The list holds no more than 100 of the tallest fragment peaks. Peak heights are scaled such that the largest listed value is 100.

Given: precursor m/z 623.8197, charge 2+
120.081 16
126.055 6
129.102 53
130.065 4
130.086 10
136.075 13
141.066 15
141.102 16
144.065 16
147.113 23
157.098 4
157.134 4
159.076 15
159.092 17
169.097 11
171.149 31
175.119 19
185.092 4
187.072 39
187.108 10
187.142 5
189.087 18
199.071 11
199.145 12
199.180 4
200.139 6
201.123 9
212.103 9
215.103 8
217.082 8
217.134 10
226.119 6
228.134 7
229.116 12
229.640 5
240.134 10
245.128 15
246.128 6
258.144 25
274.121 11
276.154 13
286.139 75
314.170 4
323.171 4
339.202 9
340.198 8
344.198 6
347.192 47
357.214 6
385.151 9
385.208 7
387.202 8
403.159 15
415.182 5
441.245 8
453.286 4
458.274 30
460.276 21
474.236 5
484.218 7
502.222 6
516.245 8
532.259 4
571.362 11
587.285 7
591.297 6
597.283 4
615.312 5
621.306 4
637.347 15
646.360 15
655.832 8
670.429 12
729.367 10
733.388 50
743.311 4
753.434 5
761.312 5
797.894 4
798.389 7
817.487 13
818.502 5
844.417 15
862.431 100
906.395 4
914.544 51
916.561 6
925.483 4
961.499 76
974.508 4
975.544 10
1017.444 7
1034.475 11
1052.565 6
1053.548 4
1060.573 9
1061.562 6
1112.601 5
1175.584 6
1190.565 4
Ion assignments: y1 +K 147.11 | y2 +E 276.15 | y3 +A 347.19 | y4 +I 460.28 | y5 +W 646.36 | y6 +S 733.39 | y7 +E 862.43 | y8 +V 961.50 | y9 +V 1060.57 | y10 +D 1175.58 | b2 +AD 187.07 | b3 +V 286.14 | b4 +V 385.21 | y1-H2O 129.10 | y1-NH3 130.09 | y7-H2O 844.42 | a2 159.08 | a3 258.14 | a4 357.21 | int VV-CO 171.15 | int DV-CO 187.11 | int ES-CO 189.09 | int ES-H2O 199.07 | int VV 199.15 | int VE-CO 201.12 | int DV 215.10 | int ES 217.08 | int VE 229.12 | int SW 274.12 | int DVV 314.17 | int ESW-H2O 385.15 | int SWI 387.20 | int ESW 403.16 | int ESWI 516.25 | W immonium 159.09
Sequences that fit:
#1 ADVVESWIAEK | 99%
PTMs: none
Molecular formula: C56H87N13O19
Calculated mass: 1245.6241 Da
Precursor mass error: +0.6 ppm
Explained intensity: 59%
Bonds covered: 10 of 10
Residues the ladder does not order: none

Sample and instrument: Proteins were subjected to digestion with trypsin. Which instrument? Q Exactive HF.